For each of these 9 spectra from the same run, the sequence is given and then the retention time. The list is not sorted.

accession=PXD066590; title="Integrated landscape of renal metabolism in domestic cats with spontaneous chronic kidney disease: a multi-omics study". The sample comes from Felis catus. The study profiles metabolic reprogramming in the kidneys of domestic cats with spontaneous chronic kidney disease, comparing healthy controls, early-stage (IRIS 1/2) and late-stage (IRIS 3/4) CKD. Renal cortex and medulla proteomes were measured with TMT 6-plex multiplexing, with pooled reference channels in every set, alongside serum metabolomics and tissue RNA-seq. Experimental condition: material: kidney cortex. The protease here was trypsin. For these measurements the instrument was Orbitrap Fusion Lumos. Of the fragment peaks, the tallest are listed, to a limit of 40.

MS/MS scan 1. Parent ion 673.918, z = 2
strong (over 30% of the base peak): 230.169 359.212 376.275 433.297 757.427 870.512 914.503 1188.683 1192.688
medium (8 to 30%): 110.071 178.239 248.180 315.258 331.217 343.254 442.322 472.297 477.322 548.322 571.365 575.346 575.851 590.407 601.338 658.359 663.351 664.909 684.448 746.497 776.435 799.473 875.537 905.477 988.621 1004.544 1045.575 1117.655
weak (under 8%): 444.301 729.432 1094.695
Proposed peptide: [TMT6plex]-ELEGVITK[TMT6plex]
Chance of being right: 99%
Alternatives: none
Matched peaks:
mz,ion
230.169,cleaved tag
331.217,a(1)
359.212,b(1)
376.275,y(1)
444.301,a(2)
472.297,b(2)
477.322,y(2)
590.407,y(3)
601.338,b(3)
658.359,b(4)
664.909,precursor-H2O++
729.432,a(5)
746.497,y(5)
757.427,b(5)
870.512,b(6)
875.537,y(6)
988.621,y(7)
Eluted at 83.9 min

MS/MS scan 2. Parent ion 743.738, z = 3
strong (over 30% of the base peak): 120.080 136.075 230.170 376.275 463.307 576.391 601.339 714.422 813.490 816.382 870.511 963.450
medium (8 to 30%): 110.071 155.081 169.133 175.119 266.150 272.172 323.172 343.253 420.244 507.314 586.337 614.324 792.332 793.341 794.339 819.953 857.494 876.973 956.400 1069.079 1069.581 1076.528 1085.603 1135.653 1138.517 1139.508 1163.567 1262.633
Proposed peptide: [TMT6plex]-LEELVGPVSLFSDENVPR
Chance of being right: 99%
Alternatives: none
Matched peaks:
mz,ion
120.080,immonium F
155.081,int GP
175.119,y(1)
230.170,cleaved tag
272.172,y(2)
343.253,b(1)
601.339,b(3)
614.324,y(5)
714.422,b(4)
813.490,b(5)
816.382,y(7)
870.511,b(6)
963.450,y(8)
1076.528,y(9)
1135.653,b(9)-H2O
1163.567,y(10)
1262.633,y(11)
Eluted at 154.9 min

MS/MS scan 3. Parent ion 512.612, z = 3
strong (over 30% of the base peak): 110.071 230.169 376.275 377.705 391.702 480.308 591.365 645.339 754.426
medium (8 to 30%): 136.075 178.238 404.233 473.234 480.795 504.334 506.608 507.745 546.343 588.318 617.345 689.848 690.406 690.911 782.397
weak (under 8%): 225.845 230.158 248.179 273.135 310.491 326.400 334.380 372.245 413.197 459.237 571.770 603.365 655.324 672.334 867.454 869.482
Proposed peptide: [TMT6plex]-SSPSGHYSQK[TMT6plex]
Chance of being right: 99%
Alternatives: none
Matched peaks:
mz,ion
110.071,immonium H
136.075,immonium Y
230.169,cleaved tag
376.275,y(1)
391.702,b(6)++
404.233,b(2)
473.234,b(7)++
504.334,y(2)
506.608,precursor-H2O+++
507.745,b(8)-H2O++
571.770,b(9)-H2O++
588.318,b(4)
591.365,y(3)
617.345,a(5)
645.339,b(5)
754.426,y(4)
782.397,b(6)
Eluted at 19.2 min

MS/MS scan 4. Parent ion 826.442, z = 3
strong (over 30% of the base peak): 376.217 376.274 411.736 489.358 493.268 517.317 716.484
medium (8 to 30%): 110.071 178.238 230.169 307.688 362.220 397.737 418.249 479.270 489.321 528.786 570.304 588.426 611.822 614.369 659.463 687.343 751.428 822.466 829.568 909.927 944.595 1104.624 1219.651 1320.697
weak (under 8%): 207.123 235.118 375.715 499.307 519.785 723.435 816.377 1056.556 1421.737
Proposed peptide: [TMT6plex]-STVPHAYATTDC[Carbamidomethyl]DLGAVLK[TMT6plex]
Chance of being right: 99%
Alternatives: none
Matched peaks:
mz,ion
110.071,immonium H
207.123,int PH-CO
230.169,cleaved tag
235.118,int PH
376.217,b(5)++
376.274,y(1)
411.736,b(6)++
418.249,b(2)
489.321,a(3)
489.358,y(2)
493.268,b(7)++
499.307,b(3)-H2O
517.317,b(3)
519.785,b(8)-H2O++
528.786,b(8)++
570.304,b(9)-H2O++
588.426,y(3)
614.369,b(4)
659.463,y(4)
687.343,b(11)++
716.484,y(5)
723.435,a(5)
751.428,b(5)
822.466,b(6)
829.568,y(6)
909.927,b(15)++
944.595,y(7)
1056.556,b(8)
1104.624,y(8)
1219.651,y(9)
1320.697,y(10)
1421.737,y(11)
Eluted at 102.7 min

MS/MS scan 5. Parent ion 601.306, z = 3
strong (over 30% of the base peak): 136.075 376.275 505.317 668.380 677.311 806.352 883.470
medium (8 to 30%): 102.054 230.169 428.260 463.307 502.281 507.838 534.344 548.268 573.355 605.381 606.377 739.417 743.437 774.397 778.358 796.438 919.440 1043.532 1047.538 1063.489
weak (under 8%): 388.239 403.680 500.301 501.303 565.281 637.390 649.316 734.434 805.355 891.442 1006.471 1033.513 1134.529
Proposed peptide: [TMT6plex]-GTC[Carbamidomethyl]EEISGAYEK[TMT6plex]
Chance of being right: 99%
Alternatives: none
Matched peaks:
mz,ion
102.054,immonium E
136.075,immonium Y
230.169,cleaved tag
376.275,y(1)
388.239,b(2)
505.317,y(2)
548.268,b(3)
649.316,a(4)
668.380,y(3)
677.311,b(4)
739.417,y(4)
778.358,a(5)
796.438,y(5)
806.352,b(5)
883.470,y(6)
891.442,a(6)
919.440,b(6)
1006.471,b(7)
1063.489,b(8)
1134.529,b(9)
Eluted at 47.3 min

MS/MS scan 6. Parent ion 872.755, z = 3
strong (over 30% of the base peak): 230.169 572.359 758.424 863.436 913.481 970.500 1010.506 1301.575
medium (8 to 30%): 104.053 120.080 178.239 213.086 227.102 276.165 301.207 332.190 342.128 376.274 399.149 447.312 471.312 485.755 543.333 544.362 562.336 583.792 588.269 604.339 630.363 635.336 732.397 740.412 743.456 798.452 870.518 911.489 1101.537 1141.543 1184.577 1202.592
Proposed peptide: [TMT6plex]-ALGTPEDGMTLC[Carbamidomethyl]MFMQNTLTR
Chance of being right: 99%
Alternatives: none
Matched peaks:
mz,ion
104.053,immonium M
120.080,immonium F
227.102,int PE
230.169,cleaved tag
276.165,y(2)
301.207,b(1)
342.128,int PED
399.149,int PEDG
471.312,b(3)
544.362,a(4)
572.359,b(4)
604.339,y(5)
732.397,y(6)
798.452,b(6)
863.436,y(7)
913.481,b(7)
970.500,b(8)
1010.506,y(8)
1101.537,b(9)
1141.543,y(9)
1184.577,b(10)-H2O
1202.592,b(10)
1301.575,y(10)
Eluted at 153.7 min

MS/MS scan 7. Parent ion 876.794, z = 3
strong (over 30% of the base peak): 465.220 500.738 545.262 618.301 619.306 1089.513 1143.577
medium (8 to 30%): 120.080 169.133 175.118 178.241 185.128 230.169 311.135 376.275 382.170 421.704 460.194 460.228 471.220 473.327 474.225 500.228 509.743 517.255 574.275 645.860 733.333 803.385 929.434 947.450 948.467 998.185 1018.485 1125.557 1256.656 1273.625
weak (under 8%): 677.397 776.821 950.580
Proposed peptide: [TMT6plex]-NSGMPSGSAAIAVLPVTLDTPMNR
Chance of being right: 99%
Alternatives: none
Matched peaks:
mz,ion
175.118,y(1)
185.128,int AI
230.169,cleaved tag
465.220,y(8)-H2O++
471.220,int PSGSAA
474.225,y(8)++
500.228,y(4)-NH3
517.255,y(4)
618.301,y(5)
619.306,b(4)
733.333,y(6)
803.385,b(6)
929.434,b(8)-H2O
947.450,b(8)
1018.485,b(9)
1089.513,b(10)
1125.557,y(10)-H2O
1143.577,y(10)
1256.656,y(11)
1273.625,b(12)
Eluted at 146.3 min

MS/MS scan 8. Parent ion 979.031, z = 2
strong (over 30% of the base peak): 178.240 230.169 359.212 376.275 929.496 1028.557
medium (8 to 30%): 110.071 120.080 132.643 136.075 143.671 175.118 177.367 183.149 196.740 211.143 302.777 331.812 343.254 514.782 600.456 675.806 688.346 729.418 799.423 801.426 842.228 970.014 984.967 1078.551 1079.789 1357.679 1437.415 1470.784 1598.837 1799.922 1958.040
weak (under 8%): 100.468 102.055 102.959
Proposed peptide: [TMT6plex]-EQGSGLQVAEELVAAAR
Chance of being right: 99%
Alternatives: none
Matched peaks:
mz,ion
102.055,immonium E
175.118,y(1)
230.169,cleaved tag
359.212,b(1)
514.782,y(10)++
688.346,b(5)
729.418,y(7)
801.426,b(6)
929.496,b(7)
970.014,precursor-H2O++
1028.557,b(8)
1357.679,b(11)
1470.784,b(12)
1598.837,y(16)
Eluted at 142.2 min

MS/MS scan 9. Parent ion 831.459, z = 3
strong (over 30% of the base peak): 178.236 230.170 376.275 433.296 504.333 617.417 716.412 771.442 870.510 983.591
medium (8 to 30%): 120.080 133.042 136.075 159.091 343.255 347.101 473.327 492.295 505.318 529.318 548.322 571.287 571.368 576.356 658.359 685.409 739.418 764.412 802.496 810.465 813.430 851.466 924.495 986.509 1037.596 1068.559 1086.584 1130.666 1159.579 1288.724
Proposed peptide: [TMT6plex]-DEIALVLFGTDGTENALAGK[TMT6plex]
Chance of being right: 99%
Alternatives: none
Matched peaks:
mz,ion
120.080,immonium F
230.170,cleaved tag
376.275,y(1)
433.296,y(2)
504.333,y(3)
617.417,y(4)
658.359,b(4)
771.442,b(5)
802.496,y(6)
870.510,b(6)
983.591,b(7)
1130.666,b(8)
1288.724,b(10)
Eluted at 156.7 min